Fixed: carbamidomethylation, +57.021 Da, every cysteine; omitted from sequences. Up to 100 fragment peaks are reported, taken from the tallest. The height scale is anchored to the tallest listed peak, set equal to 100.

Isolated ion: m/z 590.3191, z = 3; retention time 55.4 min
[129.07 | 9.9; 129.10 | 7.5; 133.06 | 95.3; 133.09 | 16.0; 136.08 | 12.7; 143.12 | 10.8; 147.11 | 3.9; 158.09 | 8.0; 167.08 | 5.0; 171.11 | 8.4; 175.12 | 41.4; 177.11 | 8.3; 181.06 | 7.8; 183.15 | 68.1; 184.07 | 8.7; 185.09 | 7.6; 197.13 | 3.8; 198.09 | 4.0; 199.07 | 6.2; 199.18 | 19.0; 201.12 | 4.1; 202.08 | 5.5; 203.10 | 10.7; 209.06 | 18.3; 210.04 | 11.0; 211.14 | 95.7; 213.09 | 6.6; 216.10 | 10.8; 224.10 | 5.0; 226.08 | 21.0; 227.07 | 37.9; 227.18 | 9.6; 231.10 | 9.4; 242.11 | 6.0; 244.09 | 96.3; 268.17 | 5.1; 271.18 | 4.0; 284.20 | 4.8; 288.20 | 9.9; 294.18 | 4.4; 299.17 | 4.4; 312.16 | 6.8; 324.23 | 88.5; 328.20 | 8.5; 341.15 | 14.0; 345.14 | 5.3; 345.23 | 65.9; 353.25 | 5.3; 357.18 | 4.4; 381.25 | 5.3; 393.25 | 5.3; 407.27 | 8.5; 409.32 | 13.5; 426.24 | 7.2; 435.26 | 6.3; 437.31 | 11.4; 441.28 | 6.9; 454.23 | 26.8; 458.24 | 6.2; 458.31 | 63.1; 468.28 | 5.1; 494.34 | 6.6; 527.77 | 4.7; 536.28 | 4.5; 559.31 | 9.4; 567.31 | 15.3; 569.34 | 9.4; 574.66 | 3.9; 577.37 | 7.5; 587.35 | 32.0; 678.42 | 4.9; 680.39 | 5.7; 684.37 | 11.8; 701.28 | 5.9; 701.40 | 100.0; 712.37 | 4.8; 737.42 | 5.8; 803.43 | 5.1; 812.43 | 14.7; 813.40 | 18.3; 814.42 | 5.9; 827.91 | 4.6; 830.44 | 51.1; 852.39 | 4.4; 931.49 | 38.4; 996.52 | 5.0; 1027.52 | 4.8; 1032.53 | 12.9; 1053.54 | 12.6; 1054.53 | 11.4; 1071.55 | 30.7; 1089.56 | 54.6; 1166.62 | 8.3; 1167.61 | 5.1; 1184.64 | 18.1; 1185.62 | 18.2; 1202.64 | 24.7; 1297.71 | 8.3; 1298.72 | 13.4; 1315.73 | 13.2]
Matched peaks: 175.12 y1 +R; 288.20 y2 +I; 345.23 y3 +G; 458.31 y4 +L; 587.35 y5 +E; 294.18 y5^2; 701.40 y6 +N; 830.44 y7 +E; 931.49 y8 +T; 1032.53 y9 +T; 1089.56 y10 +G; 1202.64 y11 +L; 1315.73 y12 +L; 244.09 b2 +DQ; 341.15 b3 +P; 454.23 b4 +L; 567.31 b5 +L; 680.39 b6 +L; 737.42 b7 +G; 158.09 y1-17; 271.18 y2-17; 328.20 y3-17; 441.28 y4-17; 569.34 y5-18; 684.37 y6-17; 812.43 y7-18; 813.40 y7-17; 1071.55 y10-18; 536.28 y10-18^2; 1184.64 y11-18; 1185.62 y11-17; 1297.71 y12-18; 226.08 b2-18; 227.07 b2-17; 216.10 a2; 426.24 a4; 143.12 internal-LG-28; 171.11 internal-LG; 183.15 internal-PL-28; 185.09 internal-TT-18; 199.18 internal-LL-28; 203.10 internal-TT; 211.14 internal-PL; 213.09 internal-TE-18; 227.18 internal-LL; 231.10 internal-TE; 284.20 internal-LLG; 324.23 internal-PLL; 345.14 internal-TEN; 357.18 internal-NEL; 437.31 internal-PLLL
Matches: {"DQPLLLGTTENELGIR": 0.99}
Elemental formula: C76H129N21O27
Theoretical neutral mass: 1767.9367 Da
Matched intensity: 74%
Backbone bonds with an ion: 14 of 15
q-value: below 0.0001
Protein: Formate dehydrogenase (FUG_LOCUS356091, A0A2H3FX33)
Location: 17-32
Organism: Gibberella zeae
Measured neutral mass: 1767.935 Da

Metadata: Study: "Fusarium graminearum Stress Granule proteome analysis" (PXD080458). Sample source (organism): Fusarium graminearum. Recorded for this sample: extract: stress granule-enriched fraction. enzyme=trypsin. For these measurements the instrument was Q Exactive.